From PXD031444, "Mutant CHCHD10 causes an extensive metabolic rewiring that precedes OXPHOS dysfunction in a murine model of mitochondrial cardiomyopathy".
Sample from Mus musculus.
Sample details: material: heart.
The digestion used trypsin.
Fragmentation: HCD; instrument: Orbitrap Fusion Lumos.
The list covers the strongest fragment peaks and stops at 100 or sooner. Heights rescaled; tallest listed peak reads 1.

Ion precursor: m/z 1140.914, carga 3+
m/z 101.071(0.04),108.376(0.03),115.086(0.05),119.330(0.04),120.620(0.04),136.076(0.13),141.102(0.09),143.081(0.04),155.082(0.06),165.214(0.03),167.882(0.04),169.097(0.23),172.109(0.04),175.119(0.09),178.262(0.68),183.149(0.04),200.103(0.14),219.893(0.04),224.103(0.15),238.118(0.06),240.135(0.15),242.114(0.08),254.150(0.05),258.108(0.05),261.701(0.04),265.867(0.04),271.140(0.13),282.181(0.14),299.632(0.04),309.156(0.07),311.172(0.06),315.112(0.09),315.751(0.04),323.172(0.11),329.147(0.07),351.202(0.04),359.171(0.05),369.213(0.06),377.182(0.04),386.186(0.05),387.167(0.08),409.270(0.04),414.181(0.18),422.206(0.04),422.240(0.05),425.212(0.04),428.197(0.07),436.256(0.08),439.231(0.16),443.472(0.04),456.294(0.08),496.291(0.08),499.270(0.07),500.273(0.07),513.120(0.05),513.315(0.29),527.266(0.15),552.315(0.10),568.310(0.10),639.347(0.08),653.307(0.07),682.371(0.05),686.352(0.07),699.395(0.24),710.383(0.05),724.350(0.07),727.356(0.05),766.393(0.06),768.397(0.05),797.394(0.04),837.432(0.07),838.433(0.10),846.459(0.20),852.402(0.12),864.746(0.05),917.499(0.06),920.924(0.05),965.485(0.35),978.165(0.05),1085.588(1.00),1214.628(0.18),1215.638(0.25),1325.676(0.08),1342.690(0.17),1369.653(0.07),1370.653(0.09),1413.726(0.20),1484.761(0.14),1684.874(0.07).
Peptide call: LPGC[+57.0215]VPAAAQPGSYPALSAQAAQEPAAFWGPLAR
Probability correct: 99%
Competing matches: n/a
Mods: carbamidomethylation on C4; Chemical formula: C155H234N42O44S; Monoisotopic mass: 3419.7085 Da; Share of listed intensity explained: 67%; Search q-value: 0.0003; Source protein: Acetyl-coenzyme A synthetase 2-like, mitochondrial (Acss1, Q99NB1); Residues: 38-71; Precursor neutral mass: 3419.720 Da; Order taken from the database: L1-C4, P6-A8, P11-Y14, P15-Q20, P25-A26, P31-A33
What each peak is:
1085.588  y10
965.485  b10
513.315  y5
1215.638  y11 isotope
699.395  y6
169.097  int. PA
846.459  y7
1413.726  y13
414.181  int. PGC[+57.0215]V
1214.628  y11
1342.690  y12
439.231  int. PAAAQ
240.135  int. PAA
224.103  int. PGS-H2O
527.266  b5
1484.761  y14
200.103  int. AQ
282.181  int. PAL
271.140  int. AAQ
136.076  imm(Y)
568.310  int. PALSAQ
1370.653  b14 isotope
175.119  y1
141.102  int. PA-CO
315.112  int. PGC[+57.0215]
1325.676  y12-NH3
456.294  y4
496.291  y5-NH3
242.114  int. PGS
1369.653  b14
428.197  b4
837.432  b9
499.270  a5
329.147  int. AQE
369.213  int. PALS
766.393  b8
155.082  int. PG
917.499  y8
311.172  int. PAAA
682.371  y6-NH3
115.086  int. AA-CO
258.108  int. QE
143.081  int. AA
101.071  imm(Q)
172.109  int. AQ-CO
183.149  a2